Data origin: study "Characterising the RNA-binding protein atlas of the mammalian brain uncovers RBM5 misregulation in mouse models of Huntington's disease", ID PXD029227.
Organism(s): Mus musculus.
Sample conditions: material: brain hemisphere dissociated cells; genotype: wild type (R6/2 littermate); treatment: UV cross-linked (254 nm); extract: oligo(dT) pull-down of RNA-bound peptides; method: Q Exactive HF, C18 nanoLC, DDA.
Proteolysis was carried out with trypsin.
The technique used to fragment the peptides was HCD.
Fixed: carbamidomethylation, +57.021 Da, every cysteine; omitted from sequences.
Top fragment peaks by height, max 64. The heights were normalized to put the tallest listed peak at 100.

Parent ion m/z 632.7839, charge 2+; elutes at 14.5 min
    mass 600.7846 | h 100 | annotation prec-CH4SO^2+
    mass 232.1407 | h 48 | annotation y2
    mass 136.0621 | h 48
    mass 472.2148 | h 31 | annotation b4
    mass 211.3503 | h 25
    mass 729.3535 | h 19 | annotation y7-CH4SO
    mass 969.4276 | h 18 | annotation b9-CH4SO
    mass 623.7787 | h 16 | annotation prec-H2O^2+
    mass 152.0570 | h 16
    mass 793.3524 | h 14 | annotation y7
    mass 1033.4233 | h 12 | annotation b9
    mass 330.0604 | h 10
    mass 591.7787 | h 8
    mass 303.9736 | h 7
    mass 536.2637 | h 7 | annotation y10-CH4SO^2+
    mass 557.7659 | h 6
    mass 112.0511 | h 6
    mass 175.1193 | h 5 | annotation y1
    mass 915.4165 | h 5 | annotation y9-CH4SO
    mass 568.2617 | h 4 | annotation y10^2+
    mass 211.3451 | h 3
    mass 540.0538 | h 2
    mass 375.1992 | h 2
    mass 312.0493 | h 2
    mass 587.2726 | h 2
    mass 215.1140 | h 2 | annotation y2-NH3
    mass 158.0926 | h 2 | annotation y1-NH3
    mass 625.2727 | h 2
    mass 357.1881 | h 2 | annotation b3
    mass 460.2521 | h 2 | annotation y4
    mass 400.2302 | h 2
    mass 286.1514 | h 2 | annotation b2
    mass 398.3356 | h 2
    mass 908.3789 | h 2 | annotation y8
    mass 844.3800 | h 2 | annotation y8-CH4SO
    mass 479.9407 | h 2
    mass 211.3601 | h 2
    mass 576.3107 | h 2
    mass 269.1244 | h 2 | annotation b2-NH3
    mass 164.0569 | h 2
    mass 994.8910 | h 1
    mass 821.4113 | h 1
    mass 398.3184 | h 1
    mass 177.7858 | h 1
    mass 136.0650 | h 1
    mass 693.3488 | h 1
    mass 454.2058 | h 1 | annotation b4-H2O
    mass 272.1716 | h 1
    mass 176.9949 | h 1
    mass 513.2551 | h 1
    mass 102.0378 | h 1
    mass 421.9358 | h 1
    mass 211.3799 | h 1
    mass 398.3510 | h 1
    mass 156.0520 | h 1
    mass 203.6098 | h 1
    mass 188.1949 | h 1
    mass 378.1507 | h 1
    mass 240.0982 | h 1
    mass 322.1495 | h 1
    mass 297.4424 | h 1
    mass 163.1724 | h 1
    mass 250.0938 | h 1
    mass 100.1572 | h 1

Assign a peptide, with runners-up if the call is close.
ERAN[Deamidated]GM[Oxidation]ELDGR
ID confidence: firm, 99%
Next best: -